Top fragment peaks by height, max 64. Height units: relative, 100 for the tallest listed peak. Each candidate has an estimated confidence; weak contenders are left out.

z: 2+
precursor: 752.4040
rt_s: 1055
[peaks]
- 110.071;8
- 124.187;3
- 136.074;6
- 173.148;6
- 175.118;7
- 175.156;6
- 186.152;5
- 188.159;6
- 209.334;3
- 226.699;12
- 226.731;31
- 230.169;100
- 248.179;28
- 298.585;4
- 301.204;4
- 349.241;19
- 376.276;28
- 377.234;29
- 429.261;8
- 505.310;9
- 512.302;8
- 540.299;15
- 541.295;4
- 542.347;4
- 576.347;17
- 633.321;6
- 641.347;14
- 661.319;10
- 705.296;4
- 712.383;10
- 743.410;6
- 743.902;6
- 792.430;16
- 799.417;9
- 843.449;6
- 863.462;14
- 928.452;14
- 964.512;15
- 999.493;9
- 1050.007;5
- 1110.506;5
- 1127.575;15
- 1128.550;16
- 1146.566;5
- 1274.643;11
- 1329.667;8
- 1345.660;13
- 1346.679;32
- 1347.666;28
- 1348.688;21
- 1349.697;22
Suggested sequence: (+229.16)-FYTASEAEK(+229.16), very high
Modified residues: a TMT 6/10/11-plex tag on the N-terminus and a TMT 6/10/11-plex tag on K9; Precursor error: -5.9 ppm; Bonds covered: 8 of 8; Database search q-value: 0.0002; Neutral mass: 1502.793 Da; Residues whose order the peaks leave open: none
Labelled peaks:
- imm(Y), 136.074
- cleaved tag, 230.169
- a1, 349.241
- y1, 376.276
- b1, 377.234
- y2, 505.310
- a2, 512.302
- b2, 540.299
- b2 M+1, 541.295
- y3, 576.347
- b3, 641.347
- b4, 712.383
- prec-H2O^2+, 743.410
- prec-NH3^2+, 743.902
- y5, 792.430
- b5, 799.417
- y6, 863.462
- b6, 928.452
- y7, 964.512
- b7, 999.493
- y8, 1127.575
- b8, 1128.550

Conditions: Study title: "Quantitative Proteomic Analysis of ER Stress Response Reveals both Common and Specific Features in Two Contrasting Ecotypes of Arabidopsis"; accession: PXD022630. Species of origin: Arabidopsis thaliana. Sample conditions: material: whole seedlings. The digest was prepared with trypsin. Instrument: Q Exactive, HCD.